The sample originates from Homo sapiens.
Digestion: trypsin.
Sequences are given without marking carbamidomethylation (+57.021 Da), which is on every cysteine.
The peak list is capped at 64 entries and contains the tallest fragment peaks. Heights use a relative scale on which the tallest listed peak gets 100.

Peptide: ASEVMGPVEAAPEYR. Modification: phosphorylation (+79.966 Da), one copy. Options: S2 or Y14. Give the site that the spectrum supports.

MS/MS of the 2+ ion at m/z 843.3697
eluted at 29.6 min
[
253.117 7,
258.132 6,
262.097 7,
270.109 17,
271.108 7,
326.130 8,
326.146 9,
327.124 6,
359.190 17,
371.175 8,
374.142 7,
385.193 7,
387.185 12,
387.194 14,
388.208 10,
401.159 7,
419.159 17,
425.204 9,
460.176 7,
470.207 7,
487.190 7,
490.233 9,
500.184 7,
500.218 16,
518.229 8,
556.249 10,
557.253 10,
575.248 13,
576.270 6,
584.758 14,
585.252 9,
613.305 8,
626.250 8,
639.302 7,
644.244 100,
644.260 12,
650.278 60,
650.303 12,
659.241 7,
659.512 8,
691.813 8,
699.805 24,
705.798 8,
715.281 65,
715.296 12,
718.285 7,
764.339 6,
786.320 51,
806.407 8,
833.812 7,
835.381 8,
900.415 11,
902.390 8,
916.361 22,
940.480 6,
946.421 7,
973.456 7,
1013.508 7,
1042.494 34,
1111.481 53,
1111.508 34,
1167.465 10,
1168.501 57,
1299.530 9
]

The site turns out to be Y14: ASEVMGPVEAAPEY[Phospho]R. Y14 accounts for y4 at 644.244, y11(2+) at 650.278 and y5 at 715.281, which S2 cannot do.

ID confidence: very strong
Assigned peaks: y4 = 644.244 | y5 = 715.281 | y6 = 786.320 | y9 = 1111.481 | y9(2+) = 556.249 | y10 = 1168.501 | y10(2+) = 584.758 | y11 = 1299.530 | y11(2+) = 650.278 | y12(2+) = 699.805 | y13(2+) = 764.339 | b4 = 387.185 | b5 = 518.229 | b6 = 575.248 | b9 = 900.415 | b11 = 1042.494 | b3-H2O = 270.109 | b5-H2O = 500.218 | a5 = 490.233 | int(VMGP) = 385.193